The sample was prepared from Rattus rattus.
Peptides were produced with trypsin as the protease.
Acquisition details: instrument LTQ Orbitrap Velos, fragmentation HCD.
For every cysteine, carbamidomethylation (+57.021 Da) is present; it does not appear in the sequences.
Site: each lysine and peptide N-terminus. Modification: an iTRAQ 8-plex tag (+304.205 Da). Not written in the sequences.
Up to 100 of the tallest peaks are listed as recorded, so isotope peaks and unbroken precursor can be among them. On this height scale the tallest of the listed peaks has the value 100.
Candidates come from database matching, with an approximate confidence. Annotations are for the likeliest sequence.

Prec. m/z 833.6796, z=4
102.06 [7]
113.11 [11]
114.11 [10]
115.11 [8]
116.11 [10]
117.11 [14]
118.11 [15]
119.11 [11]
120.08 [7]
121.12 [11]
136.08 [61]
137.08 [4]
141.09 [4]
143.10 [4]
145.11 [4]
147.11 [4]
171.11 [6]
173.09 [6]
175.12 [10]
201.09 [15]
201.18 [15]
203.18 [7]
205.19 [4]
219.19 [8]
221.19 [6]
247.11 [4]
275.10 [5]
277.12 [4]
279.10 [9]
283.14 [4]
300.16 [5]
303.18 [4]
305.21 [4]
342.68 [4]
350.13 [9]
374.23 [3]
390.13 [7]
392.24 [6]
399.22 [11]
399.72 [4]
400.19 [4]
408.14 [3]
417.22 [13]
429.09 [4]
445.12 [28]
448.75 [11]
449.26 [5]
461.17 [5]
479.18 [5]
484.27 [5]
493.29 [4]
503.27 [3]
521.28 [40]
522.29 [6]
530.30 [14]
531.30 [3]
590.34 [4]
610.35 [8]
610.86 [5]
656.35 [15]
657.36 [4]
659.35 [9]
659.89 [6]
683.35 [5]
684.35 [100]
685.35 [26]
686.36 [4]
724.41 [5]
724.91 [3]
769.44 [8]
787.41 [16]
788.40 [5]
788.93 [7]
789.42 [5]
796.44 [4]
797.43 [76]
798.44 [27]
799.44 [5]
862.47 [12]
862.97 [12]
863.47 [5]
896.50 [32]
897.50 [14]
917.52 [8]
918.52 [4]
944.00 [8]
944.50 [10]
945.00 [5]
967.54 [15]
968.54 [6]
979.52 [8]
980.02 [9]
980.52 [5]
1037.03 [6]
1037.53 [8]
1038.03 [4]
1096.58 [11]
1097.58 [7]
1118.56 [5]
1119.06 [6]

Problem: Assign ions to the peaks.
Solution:
684.35 b3
797.43 b4
136.08 Y immonium
521.28 b2
896.50 b5
798.44 b4 M+1
685.35 b3 M+1
787.41 y6
656.35 a3
118.11 tag reporter
967.54 b6
201.09 internal AE
117.11 tag reporter
897.50 b5 M+1
530.30 y4
417.22 y3
862.97 y11^2 M+1
862.47 y11^2
119.11 tag reporter
113.11 tag reporter
1096.58 b7
121.12 tag reporter
175.12 y1
116.11 tag reporter
114.11 tag reporter
944.50 y12^2 M+1
659.35 y5
279.10 internal YD
350.13 internal YDA
980.02 y13^2 M+1
610.35 y7^2
979.52 y13^2
1037.53 y14^2 M+1
769.44 a4
115.11 tag reporter
944.00 y12^2
788.93 y10^2
390.13 internal EYD-H2O
1097.58 b7 M+1
102.06 E immonium
392.24 b1
968.54 b6 M+1
1119.06 y15^2 M+1
171.11 internal VA
522.29 b2 M+1
173.09 internal AE-CO
659.89 y8^2
1037.03 y14^2
1118.56 y15^2
479.18 internal AEYD
799.44 b4 M+2
788.40 y6 M+1
724.41 y9^2
980.52 y13^2 M+2
610.86 y7^2 M+1
300.16 internal VAE
863.47 y11^2 M+2
945.00 y12^2 M+2
686.36 b3 M+2
1038.03 y14^2 M+2
137.08 Y immonium M+1
493.29 a2
277.12 internal FE
303.18 y2
305.21 tag ion
657.36 a3 M+1
400.19 y3-NH3
531.30 y4 M+1
503.27 b2-H2O
408.14 internal EYD
724.91 y9^2 M+1

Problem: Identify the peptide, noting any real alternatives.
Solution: SEYIVAEYDAYFEEVKQEINQR
How sure: almost certain, 99%

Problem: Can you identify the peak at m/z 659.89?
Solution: The annotation at m/z 659.89 is y8^2, which stands for the last 8 residues (VKQEINQR), charge 2+.

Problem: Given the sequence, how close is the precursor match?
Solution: Since the calculated m/z is 833.6790, the error works out to +0.7 ppm.

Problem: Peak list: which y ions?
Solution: y1, y2, y3, y4, y5, y6, y7, y8, y9, y10, y11, y12, y13, y14 and y15.

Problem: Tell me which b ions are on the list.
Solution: b1, b2, b3, b4, b5, b6 and b7.